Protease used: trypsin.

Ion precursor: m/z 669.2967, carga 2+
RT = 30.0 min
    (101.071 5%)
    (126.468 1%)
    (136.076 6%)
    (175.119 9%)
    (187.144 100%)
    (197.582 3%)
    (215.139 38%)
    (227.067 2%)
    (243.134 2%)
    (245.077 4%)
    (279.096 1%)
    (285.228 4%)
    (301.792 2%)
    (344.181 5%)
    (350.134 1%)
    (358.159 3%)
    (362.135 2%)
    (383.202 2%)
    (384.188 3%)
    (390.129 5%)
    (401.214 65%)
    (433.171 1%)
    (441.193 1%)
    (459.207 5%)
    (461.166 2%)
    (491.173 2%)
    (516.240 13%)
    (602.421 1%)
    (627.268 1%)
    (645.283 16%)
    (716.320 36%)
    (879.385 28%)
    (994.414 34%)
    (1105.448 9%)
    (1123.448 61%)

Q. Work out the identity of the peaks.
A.
175.119 → y1+
401.214 → y3+
516.240 → y4+
645.283 → y5+
716.320 → y6+
879.385 → y7+
994.414 → y8+
1123.448 → y9+
215.139 → b2+
344.181 → b3+
459.207 → b4+
383.202 → y3-H2O+
384.188 → y3-NH3+
627.268 → y5-H2O+
1105.448 → y9-H2O+
441.193 → b4-H2O+
187.144 → a2+
227.067 → int. ED-H2O
243.134 → int. LE
245.077 → int. ED
279.096 → int. DY
350.134 → int. DYA
358.159 → int. LED
136.076 → imm. Y

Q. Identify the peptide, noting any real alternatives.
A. {"TLEDYAEDPER": "99%"}

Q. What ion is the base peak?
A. The annotation at m/z 187.144 is a2+, which stands for the first 2 residues (TL), charge 1+, minus CO.

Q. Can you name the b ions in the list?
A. b2, b3 and b4.

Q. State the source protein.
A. 5-oxoprolinase (SMACR_03136, A0A8S8ZXX1), residues 142 to 152.